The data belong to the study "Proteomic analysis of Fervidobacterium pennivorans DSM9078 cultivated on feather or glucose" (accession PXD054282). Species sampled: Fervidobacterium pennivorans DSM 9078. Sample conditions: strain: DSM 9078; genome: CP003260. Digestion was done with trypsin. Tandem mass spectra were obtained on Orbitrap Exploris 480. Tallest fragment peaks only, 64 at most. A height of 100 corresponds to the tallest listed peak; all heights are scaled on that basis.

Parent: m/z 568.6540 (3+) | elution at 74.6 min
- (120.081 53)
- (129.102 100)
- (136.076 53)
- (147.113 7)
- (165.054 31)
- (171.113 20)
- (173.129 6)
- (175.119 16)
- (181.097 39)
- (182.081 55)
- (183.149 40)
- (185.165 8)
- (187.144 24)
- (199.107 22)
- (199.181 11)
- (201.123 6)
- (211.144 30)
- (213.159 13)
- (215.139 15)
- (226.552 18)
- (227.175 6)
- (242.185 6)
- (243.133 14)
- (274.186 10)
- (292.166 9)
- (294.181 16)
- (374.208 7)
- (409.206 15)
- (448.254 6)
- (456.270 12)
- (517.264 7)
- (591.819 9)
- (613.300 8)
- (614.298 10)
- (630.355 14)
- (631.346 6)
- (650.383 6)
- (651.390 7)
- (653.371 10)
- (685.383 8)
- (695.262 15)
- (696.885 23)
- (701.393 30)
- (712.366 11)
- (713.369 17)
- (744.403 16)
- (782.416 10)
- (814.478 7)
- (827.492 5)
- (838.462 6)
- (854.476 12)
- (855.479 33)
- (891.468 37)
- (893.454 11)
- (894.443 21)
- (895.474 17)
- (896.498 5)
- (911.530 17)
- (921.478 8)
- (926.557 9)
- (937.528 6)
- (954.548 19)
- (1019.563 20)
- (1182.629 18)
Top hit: PTLPLYKFNLNEVR - 99%
PTMs: none
Calculated monoisotopic mass: 1702.9406 Da
Precursor mass error: -0.3 ppm
Intensity explained: 34%
Cleavages seen: 10 of 13
From protein: ABC-type dipeptide transport system, periplasmic component (Ferpe_0761, H9UBI5)
Protein positions: 411-424
Precursor neutral mass: 1702.940 Da
Cleavage: one end was not made by the enzyme
Interpreted peaks:
mz,ion
136.076,Y immonium
120.081,F immonium
181.097,b2-H2O
891.468,y7
696.885,y11 2+
199.107,b2
1019.563,y8
171.113,a2
1182.629,y9
175.119,y1
744.403,y6
294.181,b3-H2O
630.355,y5
274.186,y2
591.819,y9 2+
685.383,b6
517.264,y4
374.208,int(PLY)